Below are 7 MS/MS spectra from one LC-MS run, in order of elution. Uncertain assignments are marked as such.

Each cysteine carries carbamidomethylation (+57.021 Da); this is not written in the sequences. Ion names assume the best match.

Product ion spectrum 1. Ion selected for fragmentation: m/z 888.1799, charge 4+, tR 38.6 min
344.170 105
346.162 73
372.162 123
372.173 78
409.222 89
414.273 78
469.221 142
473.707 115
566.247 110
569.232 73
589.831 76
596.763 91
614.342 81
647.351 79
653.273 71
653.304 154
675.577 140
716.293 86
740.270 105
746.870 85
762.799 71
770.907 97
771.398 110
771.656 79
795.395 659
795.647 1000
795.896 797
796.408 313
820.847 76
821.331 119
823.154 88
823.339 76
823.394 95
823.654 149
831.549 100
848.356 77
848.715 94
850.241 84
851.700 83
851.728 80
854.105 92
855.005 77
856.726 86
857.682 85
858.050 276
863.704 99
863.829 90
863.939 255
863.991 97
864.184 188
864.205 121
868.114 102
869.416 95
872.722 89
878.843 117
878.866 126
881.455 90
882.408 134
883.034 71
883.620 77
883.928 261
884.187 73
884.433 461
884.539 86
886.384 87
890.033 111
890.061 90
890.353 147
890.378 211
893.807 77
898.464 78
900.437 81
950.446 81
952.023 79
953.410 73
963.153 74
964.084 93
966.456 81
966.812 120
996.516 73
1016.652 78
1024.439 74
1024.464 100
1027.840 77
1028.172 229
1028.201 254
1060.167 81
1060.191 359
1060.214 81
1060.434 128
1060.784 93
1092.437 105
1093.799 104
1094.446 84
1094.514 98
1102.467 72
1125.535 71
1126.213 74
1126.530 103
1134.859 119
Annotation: 614.34 is y5+, 589.83 is y10++, 1125.54 is y20++, 868.11 is y23+++, 900.44 is y24+++, 1027.84 is y28+++, 1060.19 is y29+++, 795.40 is y29++++, 372.16 is b3+, 469.22 is b4+, 653.30 is b6+, 869.42 is y15-NH3++, 796.41 is b15-H2O++, 1094.51 is b21-NH3++, 344.17 is a3+, 863.70 is p-H3PO4++++, 883.93 is p-NH3++++, 795.65 is y29++++ M+1, 795.90 is y29++++ M+2, 884.19 is p-NH3++++ M+1, 1028.17 is y28+++ M+1
Suggested sequence: WGQPPSPTPVPRPPDADPNTPS[Phospho]PKPLEGRPER - long shot; or WGQPPSPT[Phospho]PVPRPPDADPNTPSPKPLEGRPER - long shot; or WGQPPSPTPVPRPPDADPNT[Phospho]PSPKPLEGRPER - long shot; or WGQPPS[Phospho]PTPVPRPPDADPNTPSPKPLEGRPER - long shot
Same sequence; the site is what is uncertain.
Species: Homo sapiens

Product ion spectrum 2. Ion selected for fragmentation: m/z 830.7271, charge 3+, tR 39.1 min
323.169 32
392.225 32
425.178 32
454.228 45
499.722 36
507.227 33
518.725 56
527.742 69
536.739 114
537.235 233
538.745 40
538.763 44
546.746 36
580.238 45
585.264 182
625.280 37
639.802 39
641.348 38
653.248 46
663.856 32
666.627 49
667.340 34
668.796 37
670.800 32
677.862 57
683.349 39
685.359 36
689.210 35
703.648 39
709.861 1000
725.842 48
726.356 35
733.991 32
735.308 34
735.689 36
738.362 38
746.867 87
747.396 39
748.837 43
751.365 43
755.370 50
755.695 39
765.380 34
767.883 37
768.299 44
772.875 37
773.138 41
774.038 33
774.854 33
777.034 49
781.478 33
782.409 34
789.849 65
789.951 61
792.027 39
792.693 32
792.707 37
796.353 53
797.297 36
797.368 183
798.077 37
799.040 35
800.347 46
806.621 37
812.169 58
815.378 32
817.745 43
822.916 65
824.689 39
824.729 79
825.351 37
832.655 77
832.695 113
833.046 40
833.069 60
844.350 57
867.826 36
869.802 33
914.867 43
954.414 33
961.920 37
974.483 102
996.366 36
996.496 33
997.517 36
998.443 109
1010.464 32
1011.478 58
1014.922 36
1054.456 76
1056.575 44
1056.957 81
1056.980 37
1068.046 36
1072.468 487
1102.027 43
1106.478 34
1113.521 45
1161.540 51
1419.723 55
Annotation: 998.44 is y9+, 499.72 is y9++, 709.86 is y13++, 653.25 is b5+, 1072.47 is b9+, 536.74 is b9++, 585.26 is b10++, 746.87 is b13++, 677.86 is y13-CH4SO++, 765.38 is y14-NH3++, 454.23 is b4-H2O+, 974.48 is b9-H3PO4+, 1054.46 is b9-H2O+, 625.28 is b11-NH3++, 641.35 is b12-H3PO4++, 738.36 is b13-NH3++, 798.08 is p-H3PO4+++, 824.73 is p-H2O+++, 323.17 is internal PPQ
Suggested sequence: EVDKT[Phospho]PPPQPPLISSM[Oxidation]DSISQK - toss-up

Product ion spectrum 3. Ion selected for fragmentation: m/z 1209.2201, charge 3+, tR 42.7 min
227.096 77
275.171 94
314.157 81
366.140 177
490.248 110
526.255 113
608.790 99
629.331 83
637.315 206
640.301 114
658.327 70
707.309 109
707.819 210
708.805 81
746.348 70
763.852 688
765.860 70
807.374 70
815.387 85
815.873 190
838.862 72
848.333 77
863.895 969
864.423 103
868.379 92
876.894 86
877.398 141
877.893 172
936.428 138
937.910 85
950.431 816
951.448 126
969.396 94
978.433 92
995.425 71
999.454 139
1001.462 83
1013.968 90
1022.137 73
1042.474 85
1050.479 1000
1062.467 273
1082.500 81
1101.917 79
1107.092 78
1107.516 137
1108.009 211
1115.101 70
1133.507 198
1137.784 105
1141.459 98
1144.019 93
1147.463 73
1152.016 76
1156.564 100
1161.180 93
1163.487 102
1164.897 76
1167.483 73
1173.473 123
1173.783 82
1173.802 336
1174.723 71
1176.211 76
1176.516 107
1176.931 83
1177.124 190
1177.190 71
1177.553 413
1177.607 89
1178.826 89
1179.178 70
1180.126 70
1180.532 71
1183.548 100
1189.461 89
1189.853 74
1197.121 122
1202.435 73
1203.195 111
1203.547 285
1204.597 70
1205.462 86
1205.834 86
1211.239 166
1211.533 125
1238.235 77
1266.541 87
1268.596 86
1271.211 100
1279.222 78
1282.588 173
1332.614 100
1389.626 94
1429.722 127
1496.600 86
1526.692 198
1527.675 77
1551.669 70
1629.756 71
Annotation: 275.17 is y2+, 1062.47 is y10+, 1133.51 is y11+, 1332.61 is y13+, 1629.76 is y16+, 863.90 is y17++, 1050.48 is y20++, 1156.56 is y22++, 707.31 is b13++, 1526.69 is b14+, 763.85 is b14++, 876.89 is b16++, 950.43 is b17++, 1282.59 is b24++, 608.79 is b12-H3PO4++, 658.33 is b13-H3PO4++, 868.38 is b16-NH3++, 1551.67 is b29-H2O++, 1203.20 is p-H2O+++, 1203.55 is p-NH3+++, 877.40 is b16++ M+1, 877.89 is b16++ M+2
Suggested sequence: S[Phospho]LHTASPSHSTQVLPEFPPAEAQAPDQTDSSGQK - likely; or SLHTAS[Phospho]PSHSTQVLPEFPPAEAQAPDQTDSSGQK - long shot
Same sequence; the site is what is uncertain.
Species: Homo sapiens

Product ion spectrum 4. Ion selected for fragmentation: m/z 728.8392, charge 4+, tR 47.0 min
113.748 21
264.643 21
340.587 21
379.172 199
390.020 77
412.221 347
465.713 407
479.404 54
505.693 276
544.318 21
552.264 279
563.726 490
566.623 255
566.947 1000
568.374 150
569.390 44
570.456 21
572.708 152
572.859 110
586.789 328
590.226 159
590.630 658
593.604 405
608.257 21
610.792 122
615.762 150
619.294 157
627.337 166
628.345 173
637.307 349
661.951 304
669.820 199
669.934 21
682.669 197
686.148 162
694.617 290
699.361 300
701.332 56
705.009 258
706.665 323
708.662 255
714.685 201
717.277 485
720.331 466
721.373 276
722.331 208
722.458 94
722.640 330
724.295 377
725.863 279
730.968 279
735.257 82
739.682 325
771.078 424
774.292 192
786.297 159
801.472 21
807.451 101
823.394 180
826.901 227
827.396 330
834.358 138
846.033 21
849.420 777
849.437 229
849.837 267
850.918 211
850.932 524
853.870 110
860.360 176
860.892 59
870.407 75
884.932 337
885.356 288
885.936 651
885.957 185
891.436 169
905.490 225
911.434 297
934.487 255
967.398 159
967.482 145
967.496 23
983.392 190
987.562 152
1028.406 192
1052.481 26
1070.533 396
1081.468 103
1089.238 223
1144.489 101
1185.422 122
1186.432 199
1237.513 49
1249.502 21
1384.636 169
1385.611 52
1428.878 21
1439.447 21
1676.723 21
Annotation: 627.34 is y5+, 849.44 is y14++, 566.62 is y14+++, 884.93 is y15++, 934.49 is y16++, 717.28 is b7+, 774.29 is b8+, 1144.49 is b12+, 608.26 is b13++, 967.48 is y8-NH3+, 619.29 is b7-H3PO4+
Suggested sequence: GGHS[Phospho]GQLGPSSVAPSFRPEDELEHLTK - toss-up

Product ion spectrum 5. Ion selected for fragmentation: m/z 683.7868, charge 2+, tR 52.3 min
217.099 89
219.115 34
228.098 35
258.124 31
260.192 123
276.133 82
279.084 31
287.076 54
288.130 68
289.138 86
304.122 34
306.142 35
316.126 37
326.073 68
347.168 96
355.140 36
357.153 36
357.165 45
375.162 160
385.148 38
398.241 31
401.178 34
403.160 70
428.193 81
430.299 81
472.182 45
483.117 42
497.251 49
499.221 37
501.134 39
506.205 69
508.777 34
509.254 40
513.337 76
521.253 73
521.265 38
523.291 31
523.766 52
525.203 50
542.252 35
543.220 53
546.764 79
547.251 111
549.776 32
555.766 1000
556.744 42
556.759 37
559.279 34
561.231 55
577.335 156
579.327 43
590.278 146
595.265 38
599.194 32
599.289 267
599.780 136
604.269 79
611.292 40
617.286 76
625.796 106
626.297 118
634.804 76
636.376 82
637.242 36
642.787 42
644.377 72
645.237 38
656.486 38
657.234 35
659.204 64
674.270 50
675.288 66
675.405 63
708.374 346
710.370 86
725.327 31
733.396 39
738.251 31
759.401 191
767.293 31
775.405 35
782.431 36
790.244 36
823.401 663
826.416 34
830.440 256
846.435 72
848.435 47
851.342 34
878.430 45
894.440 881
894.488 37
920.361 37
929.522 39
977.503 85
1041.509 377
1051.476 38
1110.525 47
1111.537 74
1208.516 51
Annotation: 260.19 is y2+, 430.30 is y4+, 577.34 is y5+, 708.37 is y6+, 823.40 is y7+, 894.44 is y8+, 1041.51 is y9+, 1208.52 is y10+, 326.07 is b3+, 659.20 is b6+, 790.24 is b7+, 513.34 is y5-CH4SO+, 644.38 is y6-CH4SO+, 759.40 is y7-CH4SO+, 830.44 is y8-CH4SO+, 977.50 is y9-CH4SO+, 1110.53 is y10-H3PO4+, 555.77 is y10-H3PO4++, 599.29 is y11-H3PO4++, 228.10 is b3-H3PO4+, 375.16 is b4-H3PO4+, 561.23 is b6-H3PO4+, 634.80 is p-H3PO4++, 279.08 is internal MM[Oxidation], 501.13 is internal S[Phospho]FAD
Suggested sequence: ASS[Phospho]FADMM[Oxidation]GILK - very likely
Explained intensity: 57% | Species: Homo sapiens

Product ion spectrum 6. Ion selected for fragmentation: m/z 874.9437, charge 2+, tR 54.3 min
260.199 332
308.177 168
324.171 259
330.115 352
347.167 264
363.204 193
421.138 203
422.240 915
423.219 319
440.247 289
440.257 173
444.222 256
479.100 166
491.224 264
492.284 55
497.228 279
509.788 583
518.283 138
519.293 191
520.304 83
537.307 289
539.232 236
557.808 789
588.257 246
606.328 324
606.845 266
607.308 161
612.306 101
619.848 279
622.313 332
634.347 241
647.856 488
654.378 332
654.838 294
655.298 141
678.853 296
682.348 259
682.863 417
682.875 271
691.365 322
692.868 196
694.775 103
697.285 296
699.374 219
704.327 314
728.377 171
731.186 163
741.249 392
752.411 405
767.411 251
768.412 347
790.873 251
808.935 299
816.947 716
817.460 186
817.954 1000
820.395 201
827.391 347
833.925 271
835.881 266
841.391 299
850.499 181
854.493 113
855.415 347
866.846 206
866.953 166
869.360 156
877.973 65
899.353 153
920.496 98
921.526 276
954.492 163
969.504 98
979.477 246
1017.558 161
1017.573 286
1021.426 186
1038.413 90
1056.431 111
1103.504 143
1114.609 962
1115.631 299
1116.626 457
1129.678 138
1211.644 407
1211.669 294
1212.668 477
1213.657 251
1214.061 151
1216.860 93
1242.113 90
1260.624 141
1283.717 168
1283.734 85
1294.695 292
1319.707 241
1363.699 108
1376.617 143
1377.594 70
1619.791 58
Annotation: 260.20 is y2+, 752.41 is y6+, 920.50 is y8+, 1017.56 is y9+, 1114.61 is y10+, 557.81 is y10++, 1211.67 is y11+, 606.33 is y11++, 1376.62 is b13+, 1294.70 is y12-H3PO4+, 647.86 is y12-H3PO4++, 691.37 is y13-H3PO4++, 440.25 is b5-H3PO4+, 537.31 is b6-H3PO4+, 634.35 is b7-H3PO4+, 979.48 is b10-H2O+, 363.20 is internal PPPA
Suggested sequence: VGLST[Phospho]PPPPAYESIIK - very likely; or VGLS[Phospho]TPPPPAYESIIK - long shot
Same sequence; the site is what is uncertain.
Explained intensity: 22% | Species: Homo sapiens

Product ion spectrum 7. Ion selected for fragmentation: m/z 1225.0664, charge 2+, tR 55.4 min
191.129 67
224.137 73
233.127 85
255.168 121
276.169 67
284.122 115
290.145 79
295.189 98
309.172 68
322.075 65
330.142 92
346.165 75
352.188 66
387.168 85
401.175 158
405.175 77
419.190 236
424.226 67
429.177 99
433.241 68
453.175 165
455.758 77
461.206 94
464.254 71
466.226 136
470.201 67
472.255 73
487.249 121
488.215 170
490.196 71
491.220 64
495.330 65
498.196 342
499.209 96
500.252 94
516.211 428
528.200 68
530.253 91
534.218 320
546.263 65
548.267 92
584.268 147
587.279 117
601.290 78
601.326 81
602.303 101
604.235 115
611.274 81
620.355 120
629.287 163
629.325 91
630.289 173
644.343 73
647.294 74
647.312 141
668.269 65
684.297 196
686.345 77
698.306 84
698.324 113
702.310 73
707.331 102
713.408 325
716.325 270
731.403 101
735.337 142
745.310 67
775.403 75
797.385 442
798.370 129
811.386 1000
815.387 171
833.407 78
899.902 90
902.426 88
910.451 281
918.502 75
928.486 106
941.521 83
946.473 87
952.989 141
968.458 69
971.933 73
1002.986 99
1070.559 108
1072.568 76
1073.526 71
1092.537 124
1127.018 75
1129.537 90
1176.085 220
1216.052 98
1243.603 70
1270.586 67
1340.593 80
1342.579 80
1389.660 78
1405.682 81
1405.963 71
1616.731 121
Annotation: 811.39 is y6+, 910.45 is y7+, 1340.59 is y11+, 1616.73 is y13+, 284.12 is b3+, 534.22 is b5+, 647.31 is b6+, 833.41 is b8+, 946.47 is b9+, 276.17 is y2-H2O+, 713.41 is y6-H3PO4+, 941.52 is y8-H3PO4+, 1070.56 is y9-H3PO4+, 1405.68 is y12-H3PO4+, 952.99 is y17-H3PO4++, 429.18 is b4-H2O+, 516.21 is b5-H2O+, 629.29 is b6-H2O+, 716.33 is b7-H2O+, 815.39 is b8-H2O+, 928.49 is b9-H2O+, 1176.09 is p-H3PO4++, 1216.05 is p-H2O++, 405.18 is internal GPYS, 433.24 is internal VLYG, 548.27 is internal PYSIS
Suggested sequence: EGPYSISVLYGDEEVPRS[Phospho]PFK - near certain
Explained intensity: 39% | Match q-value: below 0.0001 | Species: Homo sapiens

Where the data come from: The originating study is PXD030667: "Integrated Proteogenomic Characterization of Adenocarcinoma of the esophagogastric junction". Biological source: Homo sapiens. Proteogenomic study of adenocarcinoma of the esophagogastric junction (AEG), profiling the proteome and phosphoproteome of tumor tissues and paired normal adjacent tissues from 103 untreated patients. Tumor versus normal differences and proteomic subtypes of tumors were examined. The proteins were cleaved with trypsin. For these measurements the instrument was autoflex.